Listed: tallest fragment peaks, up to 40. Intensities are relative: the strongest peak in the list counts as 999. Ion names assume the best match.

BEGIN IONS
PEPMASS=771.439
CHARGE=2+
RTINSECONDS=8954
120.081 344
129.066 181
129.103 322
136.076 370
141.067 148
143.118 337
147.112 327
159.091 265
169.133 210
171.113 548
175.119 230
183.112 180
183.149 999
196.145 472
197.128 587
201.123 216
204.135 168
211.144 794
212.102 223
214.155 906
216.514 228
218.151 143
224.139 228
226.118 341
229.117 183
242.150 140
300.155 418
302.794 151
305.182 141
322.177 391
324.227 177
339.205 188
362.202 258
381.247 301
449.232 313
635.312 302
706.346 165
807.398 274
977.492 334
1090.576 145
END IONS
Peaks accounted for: y1-H2O 129.103 | y1 147.112 | W immonium 159.091 | y2 204.135 | a2 214.155 | b2-H2O 224.139 | b2 242.150 | y3 305.182 | b3-NH3 322.177 | internal-LPL 324.227 | b3 339.205 | y4 362.202 | internal-PLLG 381.247 | y5 449.232 | y6 635.312 | y7 706.346 | y8 807.398 | y10 977.492 | y11 1090.576
Top hit: QLPLLGITAWSGTGK
ID confidence: very high
Elemental formula: C71H116N18O20
Calculated monoisotopic mass: 1540.8613 Da
Matched intensity: 42%
Bonds covered: 12 of 14
From protein: Molybdopterin-guanine dinucleotide biosynthesis protein B (mobB, B4EZ72)
Location: 5-19
Taxon: Proteus mirabilis
Residues the ladder does not order: Q1-L2, G6-I7

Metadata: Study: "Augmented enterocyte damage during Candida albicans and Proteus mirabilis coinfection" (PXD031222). Species in the dataset: Candida albicans and Proteus mirabilis HI4320. Sample conditions: strain: HI4320; medium: KBM cell culture medium; treatment: none (unconditioned medium); time: 5 h. Proteins were digested with trypsin. Run on Q Exactive HF.